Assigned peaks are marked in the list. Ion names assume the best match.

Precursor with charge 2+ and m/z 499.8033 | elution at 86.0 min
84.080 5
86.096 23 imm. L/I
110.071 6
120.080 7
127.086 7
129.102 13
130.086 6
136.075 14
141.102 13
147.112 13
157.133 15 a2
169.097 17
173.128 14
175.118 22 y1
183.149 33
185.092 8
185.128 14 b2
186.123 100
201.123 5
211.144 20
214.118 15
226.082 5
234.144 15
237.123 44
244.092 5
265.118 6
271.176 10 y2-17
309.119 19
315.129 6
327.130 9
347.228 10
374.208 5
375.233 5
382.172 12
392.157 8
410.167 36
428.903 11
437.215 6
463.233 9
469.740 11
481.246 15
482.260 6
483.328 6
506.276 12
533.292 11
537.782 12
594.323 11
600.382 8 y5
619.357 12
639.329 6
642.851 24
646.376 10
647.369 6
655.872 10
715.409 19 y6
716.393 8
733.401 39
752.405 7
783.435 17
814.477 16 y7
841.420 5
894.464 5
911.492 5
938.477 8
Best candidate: ALVDAIQLR
Conf.: 90%
Other possibilities: none found
Chemical formula: C44H79N13O13
Theoretical neutral mass: 997.5920 Da
Mass error: +0.0 ppm
Neutral mass: 997.592 Da
Order not fixed by the main ion series: A1-L2, A5-L8
Probably co-isolated: TYNLMSLR, 2+, precursor 499.26. Ions: b2 265.118, y3 375.233, y4 506.276, y5 619.357, y6 733.401

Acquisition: Sample details: organism: Saccharomyces cerevisiae. Protease for the digest: trypsin. Precursor fragmentation: HCD.